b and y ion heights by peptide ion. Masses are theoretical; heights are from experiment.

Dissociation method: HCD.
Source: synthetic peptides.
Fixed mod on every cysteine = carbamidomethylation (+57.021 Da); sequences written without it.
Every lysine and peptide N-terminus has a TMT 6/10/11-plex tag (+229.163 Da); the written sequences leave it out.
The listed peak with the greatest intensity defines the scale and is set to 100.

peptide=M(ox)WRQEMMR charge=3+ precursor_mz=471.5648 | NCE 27
175.119 : 100.00 y1
306.159 : 13.00 y2
360.197 : 33.01 b3++
377.206 : 22.00 b1
424.226 : 10.00 b4++
437.200 : 58.01 y3
488.747 : 56.98 b5++
518.744 : 27.00 y7++
554.267 : 52.98 b6++
563.285 : 14.00 b2
566.242 : 36.01 y4
619.788 : 56.01 b7++
694.301 : 37.99 y5

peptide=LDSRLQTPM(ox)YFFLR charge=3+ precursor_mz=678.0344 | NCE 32
175.119 : 33.33 y1
458.281 : 100.00 b2
725.882 : 11.11 b10++
787.911 : 77.78 y12++
799.416 : 22.22 b11++
872.950 : 22.22 b12++
929.492 : 11.11 b13++
989.491 : 11.11 y7

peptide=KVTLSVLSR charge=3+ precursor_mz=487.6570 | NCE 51
175.119 : 100.00 y1
262.151 : 20.00 y2
294.218 : 32.01 b1++
343.752 : 29.00 b2++
375.235 : 14.00 y3
394.276 : 99.02 b3++
450.818 : 35.01 b4++
474.303 : 9.00 y4
494.334 : 26.00 b5++
561.336 : 16.00 y5
587.428 : 14.00 b1
674.420 : 10.00 y6
686.497 : 6.00 b2
775.467 : 11.00 y7
787.544 : 9.00 b3
874.536 : 8.00 y8
900.628 : 5.00 b4
987.660 : 2.00 b5

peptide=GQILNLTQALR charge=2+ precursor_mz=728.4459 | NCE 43
175.119 : 85.01 y1
287.192 : 40.99 b1
288.203 : 12.00 y2
359.240 : 14.00 y3
415.250 : 100.00 b2
487.299 : 13.00 y4
528.334 : 83.01 b3
588.346 : 12.00 y5
641.418 : 54.00 b4
701.430 : 10.00 y6
755.461 : 87.99 b5
815.473 : 15.00 y7
868.545 : 18.99 b6
928.557 : 21.00 y8
969.593 : 13.00 b7
1041.641 : 9.00 y9
1097.652 : 5.00 b8
1168.689 : 3.00 b9
1169.700 : 6.00 y10